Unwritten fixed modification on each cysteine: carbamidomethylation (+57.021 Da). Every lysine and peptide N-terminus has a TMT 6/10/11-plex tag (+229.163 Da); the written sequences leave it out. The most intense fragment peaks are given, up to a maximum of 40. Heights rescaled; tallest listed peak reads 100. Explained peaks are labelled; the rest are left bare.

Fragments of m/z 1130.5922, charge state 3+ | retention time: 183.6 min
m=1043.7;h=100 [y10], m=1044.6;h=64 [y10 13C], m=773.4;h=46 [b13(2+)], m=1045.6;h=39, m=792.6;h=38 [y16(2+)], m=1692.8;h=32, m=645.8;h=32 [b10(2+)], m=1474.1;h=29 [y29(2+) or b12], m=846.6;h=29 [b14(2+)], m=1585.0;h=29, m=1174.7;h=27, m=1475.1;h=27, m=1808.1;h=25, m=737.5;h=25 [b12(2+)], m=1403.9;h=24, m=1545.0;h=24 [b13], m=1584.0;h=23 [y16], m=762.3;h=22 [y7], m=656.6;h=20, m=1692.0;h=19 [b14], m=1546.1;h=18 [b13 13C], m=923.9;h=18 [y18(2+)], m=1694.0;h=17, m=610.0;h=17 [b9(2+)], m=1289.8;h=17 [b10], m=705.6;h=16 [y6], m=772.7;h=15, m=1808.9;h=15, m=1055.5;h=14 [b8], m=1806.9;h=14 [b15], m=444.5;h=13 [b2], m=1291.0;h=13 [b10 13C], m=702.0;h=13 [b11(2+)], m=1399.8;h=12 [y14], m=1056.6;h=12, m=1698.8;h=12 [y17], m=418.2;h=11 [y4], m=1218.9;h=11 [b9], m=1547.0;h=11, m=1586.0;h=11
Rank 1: TLPSGELQYALAAFDPSGADIPLAGWTAATR
Match confidence: 0.90
Other possibilities: -
Precursor mass error: +1.2 ppm
Bonds covered: 14 of 30
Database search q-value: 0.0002
Protein match: Uncharacterized protein (PAPYR_5575, A0ABQ8UHA3)
Location: 644-674
Taxon: Paratrimastix pyriformis
Precursor neutral mass: 3388.755 Da

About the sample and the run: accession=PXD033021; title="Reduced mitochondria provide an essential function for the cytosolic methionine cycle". Sample origin: Paratrimastix pyriformis. Proteins were digested with trypsin. Instrument: Orbitrap Fusion, CID. Fragment masses are of low resolution, good to about 0.5 m/z.